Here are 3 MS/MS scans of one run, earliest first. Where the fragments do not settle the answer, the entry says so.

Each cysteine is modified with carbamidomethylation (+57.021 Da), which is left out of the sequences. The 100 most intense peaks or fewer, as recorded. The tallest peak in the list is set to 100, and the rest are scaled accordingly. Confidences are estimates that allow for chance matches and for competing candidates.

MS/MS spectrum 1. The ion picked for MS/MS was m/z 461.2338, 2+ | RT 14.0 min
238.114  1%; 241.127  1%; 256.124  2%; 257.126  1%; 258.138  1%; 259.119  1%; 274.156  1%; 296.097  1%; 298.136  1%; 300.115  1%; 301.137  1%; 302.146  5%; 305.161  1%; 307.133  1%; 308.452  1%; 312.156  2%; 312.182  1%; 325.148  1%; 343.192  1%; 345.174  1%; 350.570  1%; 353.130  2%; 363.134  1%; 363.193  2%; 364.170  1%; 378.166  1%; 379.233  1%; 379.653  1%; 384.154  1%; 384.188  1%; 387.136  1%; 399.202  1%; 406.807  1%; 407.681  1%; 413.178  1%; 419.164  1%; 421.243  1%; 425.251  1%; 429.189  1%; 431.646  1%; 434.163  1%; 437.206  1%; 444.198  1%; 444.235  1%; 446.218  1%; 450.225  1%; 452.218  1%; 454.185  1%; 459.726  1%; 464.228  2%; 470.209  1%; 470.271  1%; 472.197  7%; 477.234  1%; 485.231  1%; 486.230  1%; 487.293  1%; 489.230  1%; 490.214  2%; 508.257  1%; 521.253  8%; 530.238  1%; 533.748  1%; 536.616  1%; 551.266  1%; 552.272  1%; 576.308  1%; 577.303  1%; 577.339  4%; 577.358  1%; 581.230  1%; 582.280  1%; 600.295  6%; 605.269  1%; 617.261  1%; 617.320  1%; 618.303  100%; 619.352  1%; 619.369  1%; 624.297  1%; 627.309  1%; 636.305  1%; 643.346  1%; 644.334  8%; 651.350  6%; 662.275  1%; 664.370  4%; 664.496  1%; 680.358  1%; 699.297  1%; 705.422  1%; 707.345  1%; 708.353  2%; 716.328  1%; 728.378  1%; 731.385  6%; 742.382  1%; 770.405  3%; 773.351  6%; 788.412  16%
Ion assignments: nothing assigned
Top hit: none found

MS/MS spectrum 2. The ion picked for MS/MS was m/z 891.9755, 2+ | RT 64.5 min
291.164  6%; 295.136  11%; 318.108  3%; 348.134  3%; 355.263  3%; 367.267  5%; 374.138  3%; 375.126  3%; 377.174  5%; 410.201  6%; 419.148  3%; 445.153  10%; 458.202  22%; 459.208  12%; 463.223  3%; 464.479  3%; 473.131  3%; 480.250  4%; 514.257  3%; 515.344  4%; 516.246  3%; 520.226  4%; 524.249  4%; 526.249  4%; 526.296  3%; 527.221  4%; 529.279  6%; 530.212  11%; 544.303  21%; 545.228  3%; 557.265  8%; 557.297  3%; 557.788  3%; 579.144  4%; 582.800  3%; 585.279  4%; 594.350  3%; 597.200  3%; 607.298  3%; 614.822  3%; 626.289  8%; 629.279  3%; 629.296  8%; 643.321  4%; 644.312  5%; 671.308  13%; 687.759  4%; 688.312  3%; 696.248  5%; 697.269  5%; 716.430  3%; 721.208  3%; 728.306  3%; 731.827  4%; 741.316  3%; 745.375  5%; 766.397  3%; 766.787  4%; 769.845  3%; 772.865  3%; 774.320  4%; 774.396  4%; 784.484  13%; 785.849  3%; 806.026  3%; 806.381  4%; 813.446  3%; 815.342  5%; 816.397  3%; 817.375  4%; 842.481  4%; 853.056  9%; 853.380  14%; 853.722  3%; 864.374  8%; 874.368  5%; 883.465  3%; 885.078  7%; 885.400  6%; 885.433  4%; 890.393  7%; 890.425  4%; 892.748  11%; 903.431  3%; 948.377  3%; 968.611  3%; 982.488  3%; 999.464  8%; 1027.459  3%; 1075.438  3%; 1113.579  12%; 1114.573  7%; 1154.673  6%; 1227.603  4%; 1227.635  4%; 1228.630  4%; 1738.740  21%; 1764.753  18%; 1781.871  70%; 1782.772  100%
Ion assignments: nothing assigned
Top hit: not identified

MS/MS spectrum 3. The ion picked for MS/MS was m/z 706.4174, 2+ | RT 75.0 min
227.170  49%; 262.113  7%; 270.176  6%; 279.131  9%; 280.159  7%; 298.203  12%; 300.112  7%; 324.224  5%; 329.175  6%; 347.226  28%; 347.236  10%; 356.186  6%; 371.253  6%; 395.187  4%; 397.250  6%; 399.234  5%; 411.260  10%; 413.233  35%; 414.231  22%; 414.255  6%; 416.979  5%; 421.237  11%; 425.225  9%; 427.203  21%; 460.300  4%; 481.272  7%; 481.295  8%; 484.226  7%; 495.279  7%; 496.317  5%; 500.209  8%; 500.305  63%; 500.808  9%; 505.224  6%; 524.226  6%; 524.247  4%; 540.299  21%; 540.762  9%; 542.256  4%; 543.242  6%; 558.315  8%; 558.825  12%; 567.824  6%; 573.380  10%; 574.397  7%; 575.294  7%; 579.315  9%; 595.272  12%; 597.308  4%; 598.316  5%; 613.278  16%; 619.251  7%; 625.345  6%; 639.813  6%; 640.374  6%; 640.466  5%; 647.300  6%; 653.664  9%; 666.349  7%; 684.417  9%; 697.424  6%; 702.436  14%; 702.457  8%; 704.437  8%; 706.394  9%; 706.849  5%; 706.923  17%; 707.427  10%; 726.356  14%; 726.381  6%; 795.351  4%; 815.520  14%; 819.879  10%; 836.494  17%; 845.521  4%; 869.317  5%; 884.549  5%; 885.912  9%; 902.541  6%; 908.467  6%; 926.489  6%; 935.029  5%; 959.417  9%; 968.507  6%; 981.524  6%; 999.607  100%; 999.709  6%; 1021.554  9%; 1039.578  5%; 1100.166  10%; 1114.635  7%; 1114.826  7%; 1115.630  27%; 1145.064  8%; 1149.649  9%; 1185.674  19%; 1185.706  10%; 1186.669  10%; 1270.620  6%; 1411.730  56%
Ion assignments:
347.226	y3
702.436	y6
815.520	y7
902.541	y8
999.607	y9
500.305	y9++
1114.635	y10
1185.674	y11
227.170	b2
413.233	b4
684.417	y6-H2O
884.549	y8-H2O
579.315	b6-H2O
697.424	p-H2O++
540.299	internal PSLEI
500.808	y9++ isotope
1186.669	y11 isotope
Top hit: ILADPSLEILSLK [0.99]

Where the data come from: The proteins were cleaved with trypsin.